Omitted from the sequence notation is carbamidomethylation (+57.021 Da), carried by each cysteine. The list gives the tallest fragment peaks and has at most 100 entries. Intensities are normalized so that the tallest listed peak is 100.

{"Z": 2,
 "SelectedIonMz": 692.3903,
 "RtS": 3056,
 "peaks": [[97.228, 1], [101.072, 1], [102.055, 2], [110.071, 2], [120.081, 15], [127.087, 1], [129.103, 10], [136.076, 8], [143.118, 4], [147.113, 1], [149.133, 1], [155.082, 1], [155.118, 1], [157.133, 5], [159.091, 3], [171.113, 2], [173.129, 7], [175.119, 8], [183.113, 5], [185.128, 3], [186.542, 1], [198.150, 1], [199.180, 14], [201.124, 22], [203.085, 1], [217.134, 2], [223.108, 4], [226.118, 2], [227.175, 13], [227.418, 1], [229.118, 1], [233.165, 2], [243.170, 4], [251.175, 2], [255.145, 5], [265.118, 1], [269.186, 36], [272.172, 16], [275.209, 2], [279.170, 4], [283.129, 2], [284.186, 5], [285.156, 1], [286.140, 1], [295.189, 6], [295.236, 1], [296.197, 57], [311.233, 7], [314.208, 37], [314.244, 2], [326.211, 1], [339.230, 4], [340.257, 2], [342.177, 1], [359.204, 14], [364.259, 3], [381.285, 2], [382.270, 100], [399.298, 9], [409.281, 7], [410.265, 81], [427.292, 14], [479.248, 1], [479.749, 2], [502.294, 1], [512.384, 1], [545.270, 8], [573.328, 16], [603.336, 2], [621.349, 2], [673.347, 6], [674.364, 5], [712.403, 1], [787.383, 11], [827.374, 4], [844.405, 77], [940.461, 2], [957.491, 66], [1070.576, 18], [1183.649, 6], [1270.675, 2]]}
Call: LSLLLGNQWSPR, 99%
Molecular formula: C63H102N18O17
Calculated monoisotopic mass: 1382.7670 Da
Error: -0.7 ppm
Intensity explained: 54%
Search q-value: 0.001
Fragment ions:
m/z 175.119: y_1
m/z 272.172: y_2
m/z 359.204: y_3
m/z 673.347: y_5
m/z 787.383: y_6
m/z 844.405: y_7
m/z 957.491: y_8
m/z 479.248: y_8++
m/z 1070.576: y_9
m/z 1183.649: y_10
m/z 201.124: b_2
m/z 314.208: b_3
m/z 427.292: b_4
m/z 255.145: y_2-NH3
m/z 342.177: y_3-NH3
m/z 827.374: y_7-NH3
m/z 940.461: y_8-NH3
m/z 183.113: b_2-H2O
m/z 296.197: b_3-H2O
m/z 409.281: b_4-H2O
m/z 173.129: a_2
m/z 399.298: a_4
m/z 143.118: int LG-CO
m/z 171.113: int LG
m/z 199.180: int LL-CO
m/z 227.175: int LL
m/z 285.156: int LGN
m/z 340.257: int LLL
m/z 101.072: immonium Q
m/z 159.091: immonium W
m/z 479.749: y_8++ iso1

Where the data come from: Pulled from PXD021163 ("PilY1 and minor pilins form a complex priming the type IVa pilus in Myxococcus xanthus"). Material from Myxococcus xanthus DK 1622 was analysed. Recorded for this sample: strain: DK1622 derivative. Enzymatic digestion was performed using trypsin. Spectra from Q Exactive.